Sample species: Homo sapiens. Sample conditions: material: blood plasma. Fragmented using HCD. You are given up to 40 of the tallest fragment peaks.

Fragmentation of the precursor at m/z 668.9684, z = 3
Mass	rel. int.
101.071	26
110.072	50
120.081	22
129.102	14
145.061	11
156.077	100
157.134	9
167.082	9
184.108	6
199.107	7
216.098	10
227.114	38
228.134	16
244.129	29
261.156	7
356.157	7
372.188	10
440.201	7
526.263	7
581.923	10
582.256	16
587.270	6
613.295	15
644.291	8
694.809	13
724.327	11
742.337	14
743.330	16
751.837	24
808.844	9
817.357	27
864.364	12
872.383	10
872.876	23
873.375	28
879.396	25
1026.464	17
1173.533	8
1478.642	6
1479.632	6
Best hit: SGVQMNTNFFHESGLEAH
Est. probability: 99%
Also possible: n/a
Modified residues: none; Formula: C86H125N25O29S; Monoisotopic mass: 2003.8796 Da; Error: +1.9 ppm; Intensity explained: 86%; Protein match: Apolipoprotein B-100 (APOB, P04114); Position in protein: 897-914
Fragment ions:
- 156.077: y1
- 110.072: immonium H
- 227.114: y2
- 244.129: b3
- 873.375: y15-NH3(2+) iso1
- 817.357: y14(2+)
- 101.071: immonium Q
- 879.396: y8
- 751.837: y13(2+)
- 872.876: y15-NH3(2+)
- 120.081: immonium F
- 1026.464: y9
- 228.134: internal VQ
- 743.330: y13-NH3(2+)
- 613.295: y6
- 742.337: y7
- 694.809: y12(2+)
- 145.061: b2
- 724.327: y7-H2O
- 372.188: b4
- 216.098: internal NT
- 872.383: y15-H2O(2+)
- 808.844: y14-NH3(2+)
- 644.291: y11(2+)
- 1173.533: y10
- 440.201: y8(2+)
- 356.157: y3
- 526.263: y5
- 587.270: y10(2+)
- 1479.632: b13